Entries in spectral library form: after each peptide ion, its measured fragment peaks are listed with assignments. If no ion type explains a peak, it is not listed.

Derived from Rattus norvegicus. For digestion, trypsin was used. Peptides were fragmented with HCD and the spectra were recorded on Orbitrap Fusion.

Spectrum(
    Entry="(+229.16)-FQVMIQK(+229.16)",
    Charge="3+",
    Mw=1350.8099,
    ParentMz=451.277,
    x=[120.081, 230.170, 244.158, 349.244, 359.249, 376.276, 377.239, 477.302, 486.324, 487.308, 504.335, 505.297, 576.371, 604.366, 617.419, 707.411, 735.406, 748.459],
    rel_int=[1.6, 35.1, 3.1, 6.7, 1.2, 40.6, 28.1, 13.4, 4.2, 17.7, 41.9, 100.0, 24.9, 60.2, 20.3, 4.0, 17.4, 2.3],
    label=["imm(F)", "intact tag", "y2-NH3^2", "a1", "y1-NH3", "y1", "b1", "a2", "y2-H2O", "y2-NH3", "y2", "b2", "a3", "b3", "y3", "a4", "b4", "y4"]
)
ID confidence: 99%

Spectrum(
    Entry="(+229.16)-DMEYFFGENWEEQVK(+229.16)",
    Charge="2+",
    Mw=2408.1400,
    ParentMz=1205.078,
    x=[120.081, 136.075, 159.092, 205.097, 230.170, 258.108, 261.090, 273.134, 283.104, 283.144, 301.115, 301.129, 311.138, 316.128, 334.139, 345.197, 352.166, 376.276, 424.154, 430.172, 448.182, 448.243, 475.344, 476.238, 577.286, 586.376, 587.272, 603.403, 605.280, 732.446, 740.348, 768.343, 861.490, 887.417, 915.411, 1034.485, 1062.483, 1119.504],
    rel_int=[18.9, 4.5, 11.7, 3.0, 72.7, 2.9, 6.6, 3.6, 2.6, 4.1, 3.9, 6.2, 3.4, 5.8, 2.8, 75.8, 2.7, 39.1, 3.3, 7.3, 3.4, 26.9, 12.0, 34.7, 40.7, 5.1, 3.5, 9.5, 100.0, 7.2, 24.9, 53.1, 3.8, 16.5, 28.4, 5.4, 8.3, 7.3],
    label=["imm(F)", "imm(Y)", "imm(W)", "int FG", "intact tag", "int EQ", "int ME", "int NW-CO", "int GEN-H2O", "int YF-CO", "int GEN", "int NW", "int YF", "int WE", "int FGE", "b1", "int FFG", "y1", "int MEY", "int ENW", "int FGEN", "a2", "y2", "b2", "a3", "y3-NH3", "b3-H2O", "y3", "b3", "y4", "a4", "b4", "y5", "a5", "b5", "a6", "b6", "b7"]
)
ID confidence: 99%

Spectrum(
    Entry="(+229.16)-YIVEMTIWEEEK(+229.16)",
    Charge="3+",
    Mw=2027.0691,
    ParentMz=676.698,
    x=[136.075, 159.091, 230.170, 365.239, 376.276, 393.234, 478.324, 487.308, 505.319, 506.318, 605.387, 616.353, 634.362, 734.429, 763.404, 865.470, 948.507, 949.489, 966.515, 1061.590],
    rel_int=[8.7, 29.7, 100.0, 6.0, 58.6, 14.0, 5.1, 7.3, 18.0, 22.6, 20.4, 6.5, 27.6, 46.1, 17.5, 18.9, 24.9, 8.0, 12.7, 4.5],
    label=["imm(Y)", "imm(W)", "intact tag", "a1", "y1", "b1", "a2", "y2-H2O", "y2", "b2", "b3", "y3-H2O", "y3", "b4", "y4", "b5", "b6-H2O", "y5", "b6", "b7-H2O"]
)
ID confidence: 99%

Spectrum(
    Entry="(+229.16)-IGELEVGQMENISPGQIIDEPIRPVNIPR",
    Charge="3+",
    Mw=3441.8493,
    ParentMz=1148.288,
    x=[175.119, 186.087, 187.071, 230.170, 243.134, 255.145, 261.090, 272.171, 283.140, 285.156, 300.155, 311.171, 315.259, 343.254, 368.229, 370.173, 375.134, 385.256, 396.224, 400.276, 424.255, 429.198, 482.272, 499.299, 501.323, 529.319, 531.332, 586.849, 595.854, 614.408, 642.402, 677.408, 695.420, 743.450, 771.445, 834.495, 842.518, 870.513, 907.518, 927.535, 947.578, 1027.599, 1044.630, 1055.593, 1061.658, 1173.673, 1190.699, 1288.700, 1429.718],
    rel_int=[21.2, 13.5, 6.1, 95.8, 9.7, 32.1, 10.2, 30.2, 37.8, 7.7, 6.7, 22.4, 30.0, 26.2, 12.8, 9.6, 9.4, 7.5, 14.7, 13.2, 7.3, 7.2, 7.2, 6.2, 27.8, 68.4, 40.2, 10.1, 40.1, 11.0, 40.0, 6.8, 52.3, 21.1, 100.0, 7.4, 9.9, 31.5, 8.3, 22.5, 6.2, 11.7, 27.2, 31.3, 6.3, 16.2, 12.1, 7.1, 7.4],
    label=["y1", "int GQ", "int GE", "intact tag", "int EL", "y2-NH3", "int ME", "y2", "int PGQ", "int VGQ", "int GEL", "int PVN", "a1", "b1", "y3-NH3", "int SPGQ", "int MEN", "y3", "int PGQI", "b2", "int PVNI", "int GELE", "y4-NH3", "y4", "a3", "b3", "y9^2", "y10-H2O^2", "y10^2", "a4", "b4", "int PIRPVN", "y6", "a5", "b5", "y7-NH3", "a6", "b6", "y16^2", "b7", "y8-NH3", "a8", "y9-NH3", "b8", "y9", "y10-NH3", "y10", "y11-NH3", "b11"]
)
ID confidence: 99%

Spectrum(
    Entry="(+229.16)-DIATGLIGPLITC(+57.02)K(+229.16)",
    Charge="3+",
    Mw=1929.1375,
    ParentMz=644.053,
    x=[155.081, 183.149, 211.144, 230.170, 268.165, 324.228, 345.197, 376.276, 430.287, 458.282, 529.319, 536.307, 612.355, 630.367, 637.354, 669.377, 687.388, 750.438, 772.477, 800.472, 863.522, 913.556, 960.575, 970.577, 1017.597],
    rel_int=[15.6, 27.9, 18.0, 87.4, 12.9, 4.8, 21.7, 59.4, 5.4, 23.7, 22.6, 52.4, 6.4, 19.2, 94.0, 11.1, 100.0, 37.9, 31.3, 83.4, 9.6, 21.7, 9.9, 34.5, 10.1],
    label=["int GP", "int PL-CO", "int PL", "intact tag", "int IGP", "int PLI", "b1", "y1", "a2", "b2", "b3", "y2", "b4-H2O", "b4", "y3", "b5-H2O", "b5", "y4", "a6", "b6", "y5", "b7", "y6", "b8", "y7"]
)
ID confidence: 99%

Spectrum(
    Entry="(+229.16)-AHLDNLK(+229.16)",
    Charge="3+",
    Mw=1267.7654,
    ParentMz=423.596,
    x=[201.124, 219.637, 229.118, 230.077, 230.170, 276.179, 301.208, 333.693, 359.250, 376.276, 382.201, 390.714, 410.272, 438.266, 471.349, 489.360, 551.350, 586.376, 603.403, 666.378, 701.404, 718.430, 780.420, 831.514],
    rel_int=[1.9, 35.1, 2.4, 1.5, 39.7, 3.0, 38.2, 26.2, 2.1, 61.8, 6.5, 3.7, 52.0, 100.0, 2.3, 18.8, 2.9, 3.8, 14.2, 5.6, 5.1, 11.1, 3.4, 1.8],
    label=["int LD-CO", "b2^2", "int LD", "int DN", "intact tag", "b3^2", "b1", "b4^2", "y1-NH3", "y1", "b5-NH3^2", "b5^2", "a2", "b2", "y2-H2O", "y2", "b3", "y3-NH3", "y3", "b4", "y4-NH3", "y4", "b5", "y5"]
)
ID confidence: 99%